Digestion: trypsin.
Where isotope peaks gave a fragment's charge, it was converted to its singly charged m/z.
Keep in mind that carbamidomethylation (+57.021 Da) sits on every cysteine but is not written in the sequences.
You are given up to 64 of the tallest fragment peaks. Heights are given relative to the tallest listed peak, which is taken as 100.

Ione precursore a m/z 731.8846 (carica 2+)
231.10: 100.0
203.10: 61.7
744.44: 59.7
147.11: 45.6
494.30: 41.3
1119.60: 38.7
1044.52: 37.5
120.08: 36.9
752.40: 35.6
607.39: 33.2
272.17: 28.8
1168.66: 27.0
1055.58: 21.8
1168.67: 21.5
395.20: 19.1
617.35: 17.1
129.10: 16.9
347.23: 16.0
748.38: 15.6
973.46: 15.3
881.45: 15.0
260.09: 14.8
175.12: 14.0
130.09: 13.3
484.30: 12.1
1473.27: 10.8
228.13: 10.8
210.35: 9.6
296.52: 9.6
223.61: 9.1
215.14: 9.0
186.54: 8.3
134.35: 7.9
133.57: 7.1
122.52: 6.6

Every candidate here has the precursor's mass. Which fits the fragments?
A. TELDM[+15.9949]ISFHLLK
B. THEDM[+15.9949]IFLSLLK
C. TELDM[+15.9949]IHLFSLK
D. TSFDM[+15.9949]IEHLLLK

(C)
Match counts for b and y ions: 4 for A, 1 for B, 7 for C and 1 for D.

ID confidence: confident, 99%
Matched peaks: 147.11 -> y1, 347.23 -> y3, 494.30 -> y4, 607.39 -> y5, 744.44 -> y6, 1119.60 -> y9, 231.10 -> b2, 129.10 -> y1-H2O, 130.09 -> y1-NH3, 1168.67 -> y10-CH4SO, 203.10 -> a2, 120.08 -> imm F